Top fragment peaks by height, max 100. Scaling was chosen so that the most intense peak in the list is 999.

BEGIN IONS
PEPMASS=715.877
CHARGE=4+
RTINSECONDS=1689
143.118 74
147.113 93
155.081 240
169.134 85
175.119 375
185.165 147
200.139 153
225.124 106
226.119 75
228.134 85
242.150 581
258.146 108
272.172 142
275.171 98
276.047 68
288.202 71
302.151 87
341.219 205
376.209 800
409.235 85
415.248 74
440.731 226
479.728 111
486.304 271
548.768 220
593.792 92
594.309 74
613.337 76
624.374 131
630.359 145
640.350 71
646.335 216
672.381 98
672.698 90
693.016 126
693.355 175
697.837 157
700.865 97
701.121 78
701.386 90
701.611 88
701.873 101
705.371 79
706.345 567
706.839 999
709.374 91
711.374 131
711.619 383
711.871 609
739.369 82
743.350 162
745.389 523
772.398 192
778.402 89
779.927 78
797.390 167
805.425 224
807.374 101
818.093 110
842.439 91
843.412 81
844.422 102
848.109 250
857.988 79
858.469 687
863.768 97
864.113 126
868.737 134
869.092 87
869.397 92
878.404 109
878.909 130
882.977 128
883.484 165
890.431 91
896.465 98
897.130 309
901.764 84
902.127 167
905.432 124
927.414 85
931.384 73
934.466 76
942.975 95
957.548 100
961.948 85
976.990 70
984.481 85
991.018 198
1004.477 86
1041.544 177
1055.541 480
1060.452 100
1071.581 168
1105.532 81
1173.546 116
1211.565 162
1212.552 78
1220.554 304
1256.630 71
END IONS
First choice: GPFQVVRPPLRQPYESEEWRHPR
Confidence: firm, 99%
Mods: none; Intensity explained: 30%
Fragment annotation:
- 376.209: y5 2+
- 711.871: parent-NH3 4+ isotope
- 1055.541: b18 2+
- 711.619: parent-NH3 4+
- 175.119: y1
- 155.081: b2
- 440.731: y6 2+
- 548.768: y8 2+
- 991.018: b17 2+
- 693.355: y16 3+ isotope
- 883.484: b15 2+ isotope
- 743.350: y11 2+
- 272.172: y2
- 624.374: b11 2+
- 711.374: parent-H2O 4+
- 882.977: b15 2+
- 693.016: y16 3+
- 818.093: b20 3+
- 807.374: y12 2+
- 863.768: b21 3+
- 302.151: b3
- 409.235: y3

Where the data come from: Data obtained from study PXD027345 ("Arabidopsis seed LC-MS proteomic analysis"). The biological material was derived from Arabidopsis thaliana. The sample: strain: Columbia-0; material: germinating seeds; genotype: wild type; extract: total protein, chloroform/methanol precipitation, tryptic digest. Peptides were produced with trypsin as the protease. Acquired on Q Exactive HF with HCD.